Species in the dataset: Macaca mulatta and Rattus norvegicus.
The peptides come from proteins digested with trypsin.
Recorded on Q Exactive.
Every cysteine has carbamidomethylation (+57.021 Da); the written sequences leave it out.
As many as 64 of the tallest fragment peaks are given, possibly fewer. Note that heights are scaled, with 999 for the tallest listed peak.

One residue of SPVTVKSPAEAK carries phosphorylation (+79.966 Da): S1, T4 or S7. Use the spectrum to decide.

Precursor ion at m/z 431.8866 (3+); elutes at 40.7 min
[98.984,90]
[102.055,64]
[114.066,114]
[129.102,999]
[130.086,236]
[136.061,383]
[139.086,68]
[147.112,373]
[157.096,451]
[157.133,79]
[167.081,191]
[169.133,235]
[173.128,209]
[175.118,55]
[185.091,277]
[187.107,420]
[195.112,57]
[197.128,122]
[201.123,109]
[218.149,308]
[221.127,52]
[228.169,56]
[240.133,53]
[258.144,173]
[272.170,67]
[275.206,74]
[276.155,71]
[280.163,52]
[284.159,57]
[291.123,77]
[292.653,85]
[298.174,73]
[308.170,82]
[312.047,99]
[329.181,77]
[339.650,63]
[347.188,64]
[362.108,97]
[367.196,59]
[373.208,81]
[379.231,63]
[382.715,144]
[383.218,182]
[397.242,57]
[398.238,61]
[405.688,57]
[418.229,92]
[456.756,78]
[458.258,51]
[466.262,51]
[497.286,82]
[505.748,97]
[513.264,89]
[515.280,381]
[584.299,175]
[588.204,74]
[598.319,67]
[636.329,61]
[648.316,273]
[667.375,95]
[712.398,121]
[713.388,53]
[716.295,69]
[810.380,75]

There is a fit between y7++ at 405.688 and y7 at 810.380 and S7, and none between y7++ at 405.688 and y7 at 810.380 and T4. The fragment evidence, b2 at 185.091, y9++ at 505.748 and y7 at 810.380, agrees with S7 but not with S1. The site is S7: SPVTVKS[Phospho]PAEAK.

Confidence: confident
Fragment annotation: {"y1": 147.112, "y2": 218.149, "y3": 347.188, "y4": 418.229, "y5": 515.280, "y5++": 258.144, "y7": 810.380, "y7++": 405.688, "y9++": 505.748, "b2": 185.091, "b3": 284.159, "y1-H2O": 129.102, "y1-NH3": 130.086, "y2-NH3": 201.123, "y3-H2O": 329.181, "y6-H3PO4": 584.299, "y6-H3PO4++": 292.653, "y7-H3PO4": 712.398, "y9-H3PO4++": 456.756, "b2-H2O": 167.081, "b4-H2O": 367.196, "b5-H2O": 466.262, "b6-NH3++": 298.174, "a2": 157.096, "int. PV-CO": 169.133, "int. PV": 197.128, "int. VK": 228.169, "int. PVTV": 397.242, "imm. E": 102.055}